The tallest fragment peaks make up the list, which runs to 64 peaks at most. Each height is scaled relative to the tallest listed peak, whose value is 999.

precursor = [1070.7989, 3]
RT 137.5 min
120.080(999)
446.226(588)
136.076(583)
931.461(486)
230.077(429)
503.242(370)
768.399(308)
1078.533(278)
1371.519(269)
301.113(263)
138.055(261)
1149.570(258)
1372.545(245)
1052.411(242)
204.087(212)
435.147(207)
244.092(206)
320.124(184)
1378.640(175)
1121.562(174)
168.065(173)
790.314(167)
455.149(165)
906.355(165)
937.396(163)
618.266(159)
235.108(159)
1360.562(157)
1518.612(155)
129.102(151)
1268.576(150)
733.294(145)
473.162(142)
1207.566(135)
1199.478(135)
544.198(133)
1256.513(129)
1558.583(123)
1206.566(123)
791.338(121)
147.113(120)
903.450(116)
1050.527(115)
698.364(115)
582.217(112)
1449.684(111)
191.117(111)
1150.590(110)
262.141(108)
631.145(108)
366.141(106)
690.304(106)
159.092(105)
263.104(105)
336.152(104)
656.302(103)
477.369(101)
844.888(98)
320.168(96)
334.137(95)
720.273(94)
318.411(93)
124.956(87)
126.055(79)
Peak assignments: 120.080 [imm F]; 446.226 [y4]; 136.076 [imm Y]; 931.461 [b7]; 230.077 [int(GGD)]; 768.399 [b6]; 1078.533 [b8]; 1371.519 [y12]; 301.113 [int(AGGD)]; 1149.570 [b9]; 1052.411 [y9]; 435.147 [int(DGFD)]; 244.092 [int(GDA)]; 320.124 [int(FDG)]; 1378.640 [b12]; 790.314 [y7]; 937.396 [y8]; 618.266 [y5]; 235.108 [int(YA)]; 1518.612 [y13]; 129.102 [y1-H2O]; 733.294 [y6]; 1199.478 [y10]; 1256.513 [y11]; 147.113 [y1]; 1449.684 [b13]; 262.141 [y2]; 263.104 [int(FD)]; 336.152 [int(TYA)]; 320.168 [b2]; 334.137 [int(DAF)]
Best match: YRLTYAYFAGGDAGDAFDGFDFGDD(+57.02)PSDK
Posterior probability: 0.30
Runners-up: something unlisted (0.70)
Neutral mass: 3209.375 Da

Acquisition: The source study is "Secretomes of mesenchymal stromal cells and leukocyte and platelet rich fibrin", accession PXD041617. Sample: Homo sapiens. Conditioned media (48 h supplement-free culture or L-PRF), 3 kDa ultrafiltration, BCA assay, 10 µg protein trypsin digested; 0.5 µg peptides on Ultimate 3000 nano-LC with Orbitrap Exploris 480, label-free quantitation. Sample details: material: L-PRF conditioned medium; extract: conditioned medium, 3 kDa ultrafiltration. The digestion used trypsin. MS/MS fragmentation: HCD.